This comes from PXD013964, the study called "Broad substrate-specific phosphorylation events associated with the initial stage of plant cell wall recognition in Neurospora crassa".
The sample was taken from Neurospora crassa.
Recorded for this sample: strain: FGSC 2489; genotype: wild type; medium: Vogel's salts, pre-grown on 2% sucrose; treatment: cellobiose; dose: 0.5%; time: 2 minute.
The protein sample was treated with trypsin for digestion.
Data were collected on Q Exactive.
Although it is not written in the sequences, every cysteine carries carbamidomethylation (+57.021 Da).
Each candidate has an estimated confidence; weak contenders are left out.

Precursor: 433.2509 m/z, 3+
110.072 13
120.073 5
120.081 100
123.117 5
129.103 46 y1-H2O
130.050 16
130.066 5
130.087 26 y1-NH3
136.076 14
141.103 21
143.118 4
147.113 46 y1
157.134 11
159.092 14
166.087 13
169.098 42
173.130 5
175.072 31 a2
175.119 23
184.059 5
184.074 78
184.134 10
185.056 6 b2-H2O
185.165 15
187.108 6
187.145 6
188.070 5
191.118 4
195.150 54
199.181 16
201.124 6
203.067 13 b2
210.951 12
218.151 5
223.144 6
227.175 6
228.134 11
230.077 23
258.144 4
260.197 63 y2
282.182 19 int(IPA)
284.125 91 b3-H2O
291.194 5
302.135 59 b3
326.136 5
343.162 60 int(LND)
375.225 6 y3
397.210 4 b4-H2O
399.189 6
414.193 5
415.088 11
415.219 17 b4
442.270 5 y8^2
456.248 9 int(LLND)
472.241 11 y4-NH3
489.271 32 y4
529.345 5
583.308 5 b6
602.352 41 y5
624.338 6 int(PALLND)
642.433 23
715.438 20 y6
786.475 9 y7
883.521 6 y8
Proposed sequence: DSVIPALLNDLK (prob. 0.99)
Modifications: none | Elemental formula: C58H100N14O19 | Calculated monoisotopic mass: 1296.7289 Da | Bond coverage: 10 of 11 | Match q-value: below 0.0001 | From protein: Clustered mitochondria protein homolog (clu1, Q7RY84) | Protein positions: 727-738 | Stretches of unproven order: D1-S2